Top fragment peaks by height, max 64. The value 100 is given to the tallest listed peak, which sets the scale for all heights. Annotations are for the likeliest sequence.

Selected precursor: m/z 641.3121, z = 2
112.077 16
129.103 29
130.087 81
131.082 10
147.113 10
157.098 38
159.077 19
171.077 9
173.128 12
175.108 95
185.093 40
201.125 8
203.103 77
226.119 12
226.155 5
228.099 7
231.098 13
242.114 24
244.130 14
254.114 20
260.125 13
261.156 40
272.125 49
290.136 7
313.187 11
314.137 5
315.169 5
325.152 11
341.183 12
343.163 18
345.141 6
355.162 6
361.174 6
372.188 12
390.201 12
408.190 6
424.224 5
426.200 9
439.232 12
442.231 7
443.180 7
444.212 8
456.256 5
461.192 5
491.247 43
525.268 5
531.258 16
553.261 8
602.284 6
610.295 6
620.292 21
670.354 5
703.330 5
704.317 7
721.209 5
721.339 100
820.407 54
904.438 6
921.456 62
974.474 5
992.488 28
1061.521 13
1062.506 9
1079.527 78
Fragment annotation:
- 147.113: y1
- 261.156: y2
- 390.201: y3
- 491.247: y4
- 620.292: y5
- 721.339: y6
- 820.407: y7
- 921.456: y8
- 992.488: y9
- 1079.527: y10
- 203.103: b2
- 290.136: b3
- 361.174: b4
- 129.103: y1-H2O
- 130.087: y1-NH3
- 244.130: y2-NH3
- 372.188: y3-H2O
- 602.284: y5-H2O
- 703.330: y6-H2O
- 704.317: y6-NH3
- 974.474: y9-H2O
- 1061.521: y10-H2O
- 1062.506: y10-NH3
- 531.258: y10-H2O^2+
- 185.093: b2-H2O
- 272.125: b3-H2O
- 343.163: b4-H2O
- 444.212: b5-H2O
- 175.108: a2
- 131.082: int(SA-CO)
- 159.077: int(SA)
- 173.128: int(TV-CO)
- 201.125: int(TV)
- 231.098: int(TE)
- 242.114: int(TSA-H2O)
- 260.125: int(TSA)
- 345.141: int(TEN)
- 461.192: int(TETE)
Suggested sequence: TTSATVTETENK
Estimated confidence: 0.99
Alternatives: none in contention
Mods: none | Calculated mass: 1280.6096 Da | Protein match: Large ribosomal subunit protein mL44 (FUG_LOCUS511907, A0A2H3HRB0) | Organism: Gibberella zeae | Peptide ends: one end was not made by the enzyme | Residues the ladder does not order: none

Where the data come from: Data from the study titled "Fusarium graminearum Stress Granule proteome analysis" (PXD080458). The sample was taken from Fusarium graminearum. Experimental condition: extract: stress granule-enriched fraction. Cleaved with trypsin. Instrument | Q Exactive.